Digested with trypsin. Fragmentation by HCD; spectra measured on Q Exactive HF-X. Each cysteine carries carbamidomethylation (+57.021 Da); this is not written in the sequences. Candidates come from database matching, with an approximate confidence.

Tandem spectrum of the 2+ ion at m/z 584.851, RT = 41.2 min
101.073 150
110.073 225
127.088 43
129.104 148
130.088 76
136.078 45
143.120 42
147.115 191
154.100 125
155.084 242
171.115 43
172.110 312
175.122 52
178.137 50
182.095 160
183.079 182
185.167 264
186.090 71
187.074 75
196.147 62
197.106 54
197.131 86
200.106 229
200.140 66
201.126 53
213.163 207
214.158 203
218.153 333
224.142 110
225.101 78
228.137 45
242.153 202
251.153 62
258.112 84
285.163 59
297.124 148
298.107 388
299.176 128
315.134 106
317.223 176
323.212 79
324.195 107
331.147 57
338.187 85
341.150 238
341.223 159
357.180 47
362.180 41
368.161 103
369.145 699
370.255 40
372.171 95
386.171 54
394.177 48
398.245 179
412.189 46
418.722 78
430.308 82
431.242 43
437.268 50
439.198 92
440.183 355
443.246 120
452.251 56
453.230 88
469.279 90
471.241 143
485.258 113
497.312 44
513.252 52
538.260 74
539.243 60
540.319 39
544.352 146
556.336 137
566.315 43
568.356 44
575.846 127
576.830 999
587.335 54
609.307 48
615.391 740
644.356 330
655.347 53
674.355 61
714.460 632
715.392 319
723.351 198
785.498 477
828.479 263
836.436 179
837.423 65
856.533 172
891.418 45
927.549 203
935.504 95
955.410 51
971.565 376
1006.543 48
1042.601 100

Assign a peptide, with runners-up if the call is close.
QLVLAGGVAANR, 0.99

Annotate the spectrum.
175.122 y1, 431.242 y4, 587.335 y6, 644.356 y7, 715.392 y8, 828.479 y9, 927.549 y10, 242.153 b2, 341.223 b3, 224.142 b2-H2O, 323.212 b3-H2O, 324.195 b3-NH3, 101.073 a1, 214.158 a2, 575.846 prec-H2O++
Likely co-fragmented peptide: QADAAVANLVAK, 2+, precursor 585.84. Ions: 147.115 y1, 200.106 b2, 218.153 y2, 315.134 b3, 317.223 y3, 386.171 b4, 430.308 y4, 544.352 y5, 615.391 y6, 714.460 y7, 785.498 y8, 856.533 y9, 971.565 y10, 1042.601 y11